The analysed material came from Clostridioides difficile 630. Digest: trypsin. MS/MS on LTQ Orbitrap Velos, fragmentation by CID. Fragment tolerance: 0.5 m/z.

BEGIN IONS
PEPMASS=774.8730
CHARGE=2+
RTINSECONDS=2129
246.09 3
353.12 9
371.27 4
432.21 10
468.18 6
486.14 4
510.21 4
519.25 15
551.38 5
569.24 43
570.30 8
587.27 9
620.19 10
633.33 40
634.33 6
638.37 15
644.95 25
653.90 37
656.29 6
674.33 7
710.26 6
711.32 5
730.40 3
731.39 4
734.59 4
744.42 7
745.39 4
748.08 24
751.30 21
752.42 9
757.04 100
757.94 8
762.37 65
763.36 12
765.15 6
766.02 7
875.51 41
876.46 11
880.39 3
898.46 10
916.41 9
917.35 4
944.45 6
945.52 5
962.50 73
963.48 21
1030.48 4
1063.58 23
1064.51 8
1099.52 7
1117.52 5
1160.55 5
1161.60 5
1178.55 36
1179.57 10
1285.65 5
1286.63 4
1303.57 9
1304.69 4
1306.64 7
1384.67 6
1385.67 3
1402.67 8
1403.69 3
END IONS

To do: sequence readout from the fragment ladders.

The neutral mass is 1547.731 Da for the 2+ precursor at m/z 774.8730.

y-ion ladder, read starting at the C-terminus, from H2O plus a proton (19.018):
y2 246.09: +227.07 = a gap consistent with A + R, or K/Q + V, or L/I + N
y(n) 432.21: +186.12 = a gap consistent with W, or A + D, or E + G, or S + V
y(n) 519.25: +87.04 = S
y(n) 633.33: +114.08 = N
y(n) 762.37: +129.04 = E
y(n) 875.51: +113.14 = L/I
y(n) 962.50: +86.99 = S
y(n) 1063.58: +101.08 = T
y(n) 1178.55: +114.97 = D
y(n) 1306.64: +128.09 = K/Q
Interval from the last y ion to the full peptide (MH+): 242.10 = a gap consistent with E + L/I, or K/Q + N

b series (read from the N-terminus; start 1.007, a proton):
b(n) 371.27: +370.26 = an unread stretch
b(n) 486.14: +114.87 = D
b(n) 587.27: +101.13 = T
b(n) 674.33: +87.06 = S
b(n) 916.41: +242.08 = a gap consistent with E + L/I, or K/Q + N
b(n) 1030.48: +114.07 = N
b(n) 1117.52: +87.04 = S
b(n) 1303.57: +186.05 = a gap consistent with W, or A + D, or E + G, or S + V
b(n) 1402.67: +99.10 = V
Taking water and the last b ion from MH+ leaves 128.06 = K/Q

That gives {242.10}(K/Q)DTSLENS{186.05}V(K/Q); these steps do not settle the rest. L is written for L/I.

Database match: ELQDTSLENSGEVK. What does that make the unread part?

242.10 Da is EL, whose residues add up to 242.127.
186.05 Da is GE, whose residues add up to 186.064.
The whole peptide comes to 1547.731 Da, against 1547.731 measured.

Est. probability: 99%
Fragment ions:
962.50 y9
762.37 y7
569.24 b5-H2O
875.51 y8
633.33 y6
653.90 y12(2+)
1178.55 y11
644.95 y12-H2O(2+)
1063.58 y10
963.48 y9+i
519.25 y5
763.36 y7+i
876.46 y8+i
1179.57 y11+i
898.46 b8-H2O
432.21 y4
587.27 b5
916.41 b8
353.12 b3-H2O
1303.57 b12
1402.67 b13
1064.51 y10+i
1099.52 b10-H2O
766.02 prec-H2O(2+)
674.33 b6
1306.64 y12
744.42 y7-H2O
656.29 b6-H2O
468.18 b4-H2O
1384.67 b13-H2O
710.26 y13(2+)
634.33 y6+i
944.45 y9-H2O
1117.52 b10
1160.55 y11-H2O
1285.65 b12-H2O
1030.48 b9
1304.69 b12+i
371.27 b3
486.14 b4
917.35 b8+i
1403.69 b13+i
246.09 y2